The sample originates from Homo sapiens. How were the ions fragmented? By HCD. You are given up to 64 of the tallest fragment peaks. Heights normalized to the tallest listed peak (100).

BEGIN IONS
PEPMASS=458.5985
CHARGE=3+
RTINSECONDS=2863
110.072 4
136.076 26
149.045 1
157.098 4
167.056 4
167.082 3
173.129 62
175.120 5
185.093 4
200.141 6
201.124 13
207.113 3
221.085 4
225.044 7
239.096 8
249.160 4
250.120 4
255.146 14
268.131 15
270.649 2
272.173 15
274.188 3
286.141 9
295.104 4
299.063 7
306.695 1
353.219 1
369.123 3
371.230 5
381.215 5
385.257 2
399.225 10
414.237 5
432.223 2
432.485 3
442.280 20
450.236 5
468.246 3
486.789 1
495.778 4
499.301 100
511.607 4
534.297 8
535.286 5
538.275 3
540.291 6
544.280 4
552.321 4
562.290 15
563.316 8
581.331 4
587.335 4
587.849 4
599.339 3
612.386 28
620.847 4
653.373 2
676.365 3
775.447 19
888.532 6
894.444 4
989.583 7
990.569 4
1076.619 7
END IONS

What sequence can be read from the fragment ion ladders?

Precursor m/z 458.5985, charge 3+, neutral mass 1372.774 Da.

Here is the y series, read from the C-terminus and starting from water plus a proton (19.018):
y1 175.120: +156.102 = R
y2 272.173: +97.053 = P
y3 385.257: +113.084 = L/I
y4 442.280: +57.023 = G
y5 499.301: +57.021 = G
y6 612.386: +113.085 = L/I
y7 775.447: +163.061 = Y
y8 888.532: +113.085 = L/I
y9 989.583: +101.051 = T
y10 1076.619: +87.036 = S
Final y -> MH+: 297.16 = residues left unassigned

b series from the N-terminal end, starting value H+ (1.007):
b2 201.124: +200.117 = a gap that fits L/I + S, or T + V (order open)
b ion 599.339: +398.215 = residues left unassigned

Joining the ladders at b 201.124 and y 1076.619: 97.05 = P

These steps get as far as {200.117}PSTLYLGGLPR, leaving the gaps open. Leu and Ile weigh the same, so both are written L.

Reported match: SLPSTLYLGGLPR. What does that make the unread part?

SL weighs 200.116, for the gap of 200.117.
The peptide's calculated mass is 1372.771 Da.

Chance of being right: 99%
Labelled peaks:
  136.076 Y immonium
  157.098 int(PS-CO)
  167.082 int(PS-H2O)
  173.129 a2
  175.120 y1
  185.093 int(PS)
  201.124 b2
  255.146 y2-NH3
  268.131 int(PST-H2O)
  272.173 y2
  286.141 int(PST)
  306.695 y6++
  385.257 y3
  399.225 int(LPST)
  442.280 y4
  468.246 b5-H2O
  499.301 y5
  562.290 int(PSTLY)
  581.331 b6-H2O
  587.335 y11++
  599.339 b6
  612.386 y6
  775.447 y7
  888.532 y8
  989.583 y9
  1076.619 y10